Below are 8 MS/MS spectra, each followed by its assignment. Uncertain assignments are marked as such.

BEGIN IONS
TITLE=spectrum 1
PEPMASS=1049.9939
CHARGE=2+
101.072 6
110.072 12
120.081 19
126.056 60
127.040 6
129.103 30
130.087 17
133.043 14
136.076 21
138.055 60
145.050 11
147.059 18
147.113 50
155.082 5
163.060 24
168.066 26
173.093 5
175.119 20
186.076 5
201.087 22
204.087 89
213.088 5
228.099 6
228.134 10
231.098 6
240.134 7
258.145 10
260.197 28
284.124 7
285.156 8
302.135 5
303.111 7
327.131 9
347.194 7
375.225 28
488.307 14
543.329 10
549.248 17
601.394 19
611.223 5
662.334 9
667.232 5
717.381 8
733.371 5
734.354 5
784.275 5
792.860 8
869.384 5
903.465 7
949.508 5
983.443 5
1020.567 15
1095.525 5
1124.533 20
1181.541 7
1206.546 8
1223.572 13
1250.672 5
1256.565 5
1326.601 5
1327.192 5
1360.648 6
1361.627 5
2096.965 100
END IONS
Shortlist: {"SAC[+57.0215]FASLHQYAQALSDAEK at M+2": 0.90}
Mods: carbamidomethylation on C3; Molecular formula: C90H137N25O31S; Organism: Trypanosoma brucei
Peak identities:
  101.072 imm Q
  110.072 imm H
  120.081 imm F
  129.103 y1-H2O
  130.087 y1-NH3
  133.043 imm C(cam)
  136.076 imm Y
  147.113 y1
  258.145 y2-H2O
  347.194 y3
  549.248 y5
  662.334 y6
  733.371 y7
  1095.525 y10
  1206.546 y11-NH3
  1223.572 y11
  1360.648 y12
  2096.965 precursor

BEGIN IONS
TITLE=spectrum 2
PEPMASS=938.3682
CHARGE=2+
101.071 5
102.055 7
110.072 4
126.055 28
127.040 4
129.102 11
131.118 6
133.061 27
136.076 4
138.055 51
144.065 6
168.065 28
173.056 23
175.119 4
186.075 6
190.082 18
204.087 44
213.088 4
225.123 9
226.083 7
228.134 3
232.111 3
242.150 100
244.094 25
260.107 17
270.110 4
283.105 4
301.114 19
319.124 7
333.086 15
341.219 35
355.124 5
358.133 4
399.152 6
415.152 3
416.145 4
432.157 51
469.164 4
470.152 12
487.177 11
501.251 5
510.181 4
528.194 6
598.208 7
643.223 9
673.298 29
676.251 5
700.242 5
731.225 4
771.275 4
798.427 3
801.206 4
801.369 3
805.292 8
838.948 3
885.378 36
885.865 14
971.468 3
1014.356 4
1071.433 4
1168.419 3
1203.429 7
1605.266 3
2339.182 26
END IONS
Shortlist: {"LQVC[+57.0215]GDPDGEEN[+0.9840]GANEGN": 0.90, "LQVC[+57.0215]GDPDGEENGAN[+0.9840]EGN": 0.05}
The fragments leave the site open.
Mods: carbamidomethylation on C4 and deamidation on N12; Molecular formula: C72H110N22O35S
Peak identities under the best match:
  101.071 imm Q
  102.055 imm E
  133.061 y1
  173.056 y2-NH3
  190.082 y2
  213.088 internal DP
  225.123 b2-NH3
  226.083 internal NE-H2O
  228.134 internal QV
  232.111 internal VC[+57.0215]-CO
  242.150 b2
  244.094 internal NE
  260.107 internal VC[+57.0215]
  270.110 internal GDP
  301.114 y3-H2O
  319.124 y3
  333.086 internal C[+57.0215]GD
  341.219 b3
  358.133 internal N[+0.9840]GAN
  399.152 internal PDGE
  415.152 y4-H2O
  416.145 y4-NH3
  432.157 internal VC[+57.0215]GD
  487.177 y5-NH3
  501.251 b4
  528.194 internal PDGEE
  643.223 internal PDGEEN[+0.9840]
  673.298 b6
  676.251 y7
  805.292 y8
  885.378 b8
  1071.433 b10
  1203.429 y12

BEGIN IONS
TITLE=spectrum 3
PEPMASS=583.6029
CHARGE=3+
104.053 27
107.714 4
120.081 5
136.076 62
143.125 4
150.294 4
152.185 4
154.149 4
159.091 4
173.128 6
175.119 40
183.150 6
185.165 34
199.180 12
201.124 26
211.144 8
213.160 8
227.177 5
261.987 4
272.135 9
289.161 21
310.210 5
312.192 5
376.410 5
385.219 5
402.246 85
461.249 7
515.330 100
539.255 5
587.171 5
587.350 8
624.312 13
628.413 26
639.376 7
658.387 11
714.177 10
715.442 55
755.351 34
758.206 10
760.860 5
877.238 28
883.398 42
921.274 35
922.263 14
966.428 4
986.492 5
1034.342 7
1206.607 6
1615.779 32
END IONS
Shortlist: {"MPC[+57.0215]TEDYLSLILNR + an aluminium ion in place of three protons (+23.958 Da) (site open)": 0.90}
Organism: Bos taurus
Peak identities:
  104.053 imm M
  136.076 imm Y
  173.128 internal LS-CO
  175.119 y1
  199.180 internal LI-CO
  201.124 internal LS
  227.177 internal LI
  272.135 y2-NH3
  289.161 y2
  385.219 y3-NH3
  402.246 y3
  515.330 y4
  628.413 y5
  715.442 y6
  758.206 b6
  760.860 y12++
  921.274 b7
  1034.342 b8

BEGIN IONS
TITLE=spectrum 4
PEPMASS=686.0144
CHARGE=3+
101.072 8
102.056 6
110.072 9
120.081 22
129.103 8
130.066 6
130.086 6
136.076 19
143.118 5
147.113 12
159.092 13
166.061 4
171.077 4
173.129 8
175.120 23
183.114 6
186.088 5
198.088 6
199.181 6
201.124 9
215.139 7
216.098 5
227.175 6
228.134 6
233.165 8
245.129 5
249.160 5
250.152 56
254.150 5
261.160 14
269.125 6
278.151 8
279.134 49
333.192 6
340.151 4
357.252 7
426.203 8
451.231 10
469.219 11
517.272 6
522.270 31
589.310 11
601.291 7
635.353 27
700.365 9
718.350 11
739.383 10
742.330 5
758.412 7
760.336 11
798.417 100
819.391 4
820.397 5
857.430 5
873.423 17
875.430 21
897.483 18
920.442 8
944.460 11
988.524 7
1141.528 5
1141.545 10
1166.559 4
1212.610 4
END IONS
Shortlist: {"LHW[+31.9898]FSGIANTVYIAFER": 0.85}
Mods: dioxidation on W3; Molecular formula: C97H138N24O26; Organism: Trypanosoma brucei
Peak identities:
  102.056 imm E
  110.072 imm H
  120.081 imm F
  136.076 imm Y
  159.092 imm W
  173.129 internal TV-CO
  175.120 y1
  183.114 internal TV-H2O
  186.088 internal AN
  198.088 internal NT-H2O
  201.124 internal TV
  216.098 internal NT
  451.231 y3
  469.219 b3
  522.270 y4
  635.353 y5
  742.330 b6-H2O
  760.336 b6
  798.417 y6
  873.423 b7
  897.483 y7
  944.460 b8
  1141.545 b10-H2O

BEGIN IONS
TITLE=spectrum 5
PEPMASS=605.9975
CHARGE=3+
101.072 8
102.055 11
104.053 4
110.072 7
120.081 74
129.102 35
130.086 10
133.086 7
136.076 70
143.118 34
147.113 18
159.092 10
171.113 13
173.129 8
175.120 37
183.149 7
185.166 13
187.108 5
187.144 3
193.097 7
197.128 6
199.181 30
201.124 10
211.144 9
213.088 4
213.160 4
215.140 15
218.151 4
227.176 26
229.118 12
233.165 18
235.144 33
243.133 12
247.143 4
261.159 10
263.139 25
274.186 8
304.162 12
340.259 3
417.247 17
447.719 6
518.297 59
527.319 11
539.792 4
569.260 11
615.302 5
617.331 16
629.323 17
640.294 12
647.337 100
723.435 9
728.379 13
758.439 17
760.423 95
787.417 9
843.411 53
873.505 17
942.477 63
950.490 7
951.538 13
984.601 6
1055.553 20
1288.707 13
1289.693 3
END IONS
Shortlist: {"VKEEEIDVLLETIER at M+1": 0.98}
Mods: none; Molecular formula: C79H135N19O29; Organism: Trypanosoma brucei
Peak identities:
  102.055 imm E
  175.120 y1
  185.166 internal VL-CO
  187.144 internal TI-CO
  197.128 internal TI-H2O
  199.181 internal LL-CO
  201.124 internal ID-CO
  211.144 b2-NH3
  213.160 internal VL
  215.140 internal TI
  227.176 internal LL
  229.118 internal ID
  243.133 internal EI
  304.162 y2
  417.247 y3
  518.297 y4
  615.302 b5
  629.323 y5-H2O
  647.337 y5
  728.379 b6
  760.423 y6
  843.411 b7
  873.505 y7
  942.477 b8
  1055.553 b9

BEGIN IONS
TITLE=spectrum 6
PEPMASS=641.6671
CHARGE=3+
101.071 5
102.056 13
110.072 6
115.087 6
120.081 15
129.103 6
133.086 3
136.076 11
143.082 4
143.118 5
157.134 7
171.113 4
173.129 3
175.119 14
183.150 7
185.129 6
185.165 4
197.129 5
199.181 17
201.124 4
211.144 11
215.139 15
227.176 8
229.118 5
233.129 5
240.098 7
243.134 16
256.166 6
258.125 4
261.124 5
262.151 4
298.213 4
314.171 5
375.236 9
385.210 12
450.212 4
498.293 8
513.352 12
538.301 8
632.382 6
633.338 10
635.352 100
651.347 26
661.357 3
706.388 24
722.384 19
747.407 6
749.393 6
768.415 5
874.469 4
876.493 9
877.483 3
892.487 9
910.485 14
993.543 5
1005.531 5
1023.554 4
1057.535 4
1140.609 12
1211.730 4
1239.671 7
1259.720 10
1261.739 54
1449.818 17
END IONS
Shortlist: unknown

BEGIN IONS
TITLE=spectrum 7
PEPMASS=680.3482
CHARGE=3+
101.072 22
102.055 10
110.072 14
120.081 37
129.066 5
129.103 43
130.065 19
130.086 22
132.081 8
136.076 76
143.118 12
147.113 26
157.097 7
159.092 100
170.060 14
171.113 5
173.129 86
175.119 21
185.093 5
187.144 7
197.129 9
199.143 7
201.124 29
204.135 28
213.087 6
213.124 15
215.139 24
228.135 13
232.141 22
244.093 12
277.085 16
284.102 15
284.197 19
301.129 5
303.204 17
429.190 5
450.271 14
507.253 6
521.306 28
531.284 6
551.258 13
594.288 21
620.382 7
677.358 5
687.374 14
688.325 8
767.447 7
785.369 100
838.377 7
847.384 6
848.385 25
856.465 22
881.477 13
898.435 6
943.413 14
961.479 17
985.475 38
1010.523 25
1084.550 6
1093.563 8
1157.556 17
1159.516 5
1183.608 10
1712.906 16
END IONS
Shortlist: {"WNQQQAVVVSLPHGFDGR at M+1": 0.99}
Mods: none; Molecular formula: C91H136N28O26; Organism: Trypanosoma brucei
Peak identities:
  101.072 imm Q
  110.072 imm H
  120.081 imm F
  159.092 imm W
  175.119 y1
  232.141 y2
  284.102 b2-NH3
  301.129 b2
  429.190 b3
  551.258 y5
  677.358 y13++
  688.325 y6
  785.369 y7
  838.377 b7-NH3
  898.435 y8
  985.475 y9
  1084.550 y10
  1183.608 y11

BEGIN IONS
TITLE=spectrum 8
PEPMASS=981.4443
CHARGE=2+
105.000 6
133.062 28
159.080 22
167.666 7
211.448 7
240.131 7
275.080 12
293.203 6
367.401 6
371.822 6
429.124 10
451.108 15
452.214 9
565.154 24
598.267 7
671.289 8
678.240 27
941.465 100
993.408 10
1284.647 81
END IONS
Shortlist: {"C[+39.9949]FC[+57.0215]NLPFVPASPADVER": 0.40}
Peak identities:
  275.080 internal C[+57.0215]N
  451.108 b3
  565.154 b4
  678.240 b5
  941.465 y9
  1284.647 y12

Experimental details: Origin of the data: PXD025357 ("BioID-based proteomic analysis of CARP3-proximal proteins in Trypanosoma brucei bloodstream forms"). The material is from Trypanosoma brucei. For digestion, trypsin was used. Mass spectrometer used: Q Exactive. Processing: isotope clusters collapsed and converted to charge 1; other peaks left as measured.